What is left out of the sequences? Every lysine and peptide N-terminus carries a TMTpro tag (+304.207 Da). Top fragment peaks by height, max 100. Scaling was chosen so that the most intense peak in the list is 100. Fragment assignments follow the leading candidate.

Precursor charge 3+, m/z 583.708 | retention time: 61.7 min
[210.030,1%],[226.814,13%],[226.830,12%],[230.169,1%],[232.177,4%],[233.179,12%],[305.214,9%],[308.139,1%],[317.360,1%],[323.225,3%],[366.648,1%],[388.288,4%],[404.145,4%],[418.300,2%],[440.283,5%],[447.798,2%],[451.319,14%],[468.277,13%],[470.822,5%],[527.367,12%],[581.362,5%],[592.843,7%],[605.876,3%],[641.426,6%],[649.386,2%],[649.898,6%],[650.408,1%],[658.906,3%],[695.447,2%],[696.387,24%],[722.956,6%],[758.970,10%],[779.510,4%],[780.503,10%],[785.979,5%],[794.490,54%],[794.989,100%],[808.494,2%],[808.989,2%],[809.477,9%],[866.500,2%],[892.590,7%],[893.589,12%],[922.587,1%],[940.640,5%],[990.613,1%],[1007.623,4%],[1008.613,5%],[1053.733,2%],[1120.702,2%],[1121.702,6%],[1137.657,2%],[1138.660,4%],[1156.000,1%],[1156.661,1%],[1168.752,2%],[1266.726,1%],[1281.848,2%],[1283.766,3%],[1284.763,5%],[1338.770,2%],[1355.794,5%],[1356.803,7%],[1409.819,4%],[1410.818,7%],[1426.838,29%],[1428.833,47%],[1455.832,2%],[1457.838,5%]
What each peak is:
  451.319 y1
  940.640 y3
  470.822 y3^2
  1053.733 y4
  527.367 y4^2
  1168.752 y5
  1281.848 y6
  641.426 y6^2
  468.277 b1
  581.362 b2
  696.387 b3
  809.477 b4
  866.500 b5
  649.898 b6^2
  440.283 a1
  305.214 whole tag
Call: YIDIGKK
P(correct): 0.99
PTMs: only the fixed ones
Cleavages seen: 6 of 6
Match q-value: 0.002
Precursor neutral mass: 1748.102 Da

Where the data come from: The digesting enzyme was trypsin. Analysis was carried out on Orbitrap Fusion Lumos.